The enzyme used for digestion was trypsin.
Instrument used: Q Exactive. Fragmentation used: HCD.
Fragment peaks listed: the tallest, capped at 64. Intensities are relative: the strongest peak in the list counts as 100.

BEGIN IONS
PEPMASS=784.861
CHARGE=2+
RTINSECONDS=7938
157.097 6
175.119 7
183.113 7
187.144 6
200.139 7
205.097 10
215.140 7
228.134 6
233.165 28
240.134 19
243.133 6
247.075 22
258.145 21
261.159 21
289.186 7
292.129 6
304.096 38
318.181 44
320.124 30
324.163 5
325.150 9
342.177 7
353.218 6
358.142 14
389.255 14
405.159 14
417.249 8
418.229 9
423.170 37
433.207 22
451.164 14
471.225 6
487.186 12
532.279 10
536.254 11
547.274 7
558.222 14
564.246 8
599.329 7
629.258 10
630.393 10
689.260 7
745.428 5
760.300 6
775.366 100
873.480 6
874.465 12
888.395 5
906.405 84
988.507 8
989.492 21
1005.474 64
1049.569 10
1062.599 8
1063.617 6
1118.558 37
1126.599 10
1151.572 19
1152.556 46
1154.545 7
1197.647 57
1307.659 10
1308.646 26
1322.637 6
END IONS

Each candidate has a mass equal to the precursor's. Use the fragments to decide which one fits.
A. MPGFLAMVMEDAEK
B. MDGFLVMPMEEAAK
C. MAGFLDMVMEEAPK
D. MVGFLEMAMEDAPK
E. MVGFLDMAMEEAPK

Best fit: B
The matched b and y ions number 0 for A, 12 for B, 0 for C, 0 for D and 2 for E.

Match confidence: high, 99%
Fragment annotation: y2-18 at 200.14 | b2 at 247.08 | y3 at 289.19 | b3 at 304.10 | internal GFL at 318.18 | internal DGF at 320.12 | internal PME at 358.14 | internal GFLV at 417.25 | y4 at 418.23 | a4 at 423.17 | internal DGFL at 433.21 | b4 at 451.16 | internal PMEE at 487.19 | a5 at 536.25 | y5 at 547.27 | internal PMEEA at 558.22 | b5 at 564.25 | internal PMEEAA at 629.26 | y7 at 775.37 | y8-18 at 888.40 | y8 at 906.41 | y9 at 1005.47 | y10 at 1118.56 | y12 at 1322.64